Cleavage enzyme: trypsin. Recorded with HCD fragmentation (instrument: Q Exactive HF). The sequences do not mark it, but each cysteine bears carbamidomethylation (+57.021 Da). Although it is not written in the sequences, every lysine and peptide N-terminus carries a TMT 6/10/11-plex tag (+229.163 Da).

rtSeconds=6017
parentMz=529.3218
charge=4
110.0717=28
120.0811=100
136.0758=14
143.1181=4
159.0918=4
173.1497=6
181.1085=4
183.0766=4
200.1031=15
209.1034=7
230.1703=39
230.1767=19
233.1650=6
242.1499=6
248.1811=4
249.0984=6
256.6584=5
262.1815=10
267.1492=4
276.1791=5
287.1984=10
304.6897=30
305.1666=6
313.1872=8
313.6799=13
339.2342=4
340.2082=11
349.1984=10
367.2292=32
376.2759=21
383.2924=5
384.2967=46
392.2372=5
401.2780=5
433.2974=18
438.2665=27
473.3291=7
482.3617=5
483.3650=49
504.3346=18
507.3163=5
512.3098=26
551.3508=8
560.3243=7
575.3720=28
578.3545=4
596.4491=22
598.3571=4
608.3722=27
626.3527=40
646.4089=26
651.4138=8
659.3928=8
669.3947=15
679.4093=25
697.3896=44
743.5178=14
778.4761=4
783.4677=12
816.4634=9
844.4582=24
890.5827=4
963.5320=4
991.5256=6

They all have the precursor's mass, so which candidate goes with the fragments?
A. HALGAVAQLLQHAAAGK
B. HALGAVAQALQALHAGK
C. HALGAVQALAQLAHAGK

Answer: A

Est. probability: 99%
Interpreted peaks: 110.0717 immonium H | 200.1031 internal AAG | 230.1703 intact tag | 242.1499 internal ALG | 276.1791 b3++ | 304.6897 b4++ | 313.1872 internal AQL | 339.2342 a1 | 340.2082 b5++ | 367.2292 b1 | 376.2759 y1 | 392.2372 y6++ | 433.2974 y2 | 438.2665 b2 | 504.3346 y3 | 551.3508 b3 | 575.3720 y4 | 608.3722 b4 | 646.4089 y5 | 651.4138 a5 | 679.4093 b5 | 778.4761 b6 | 783.4677 y6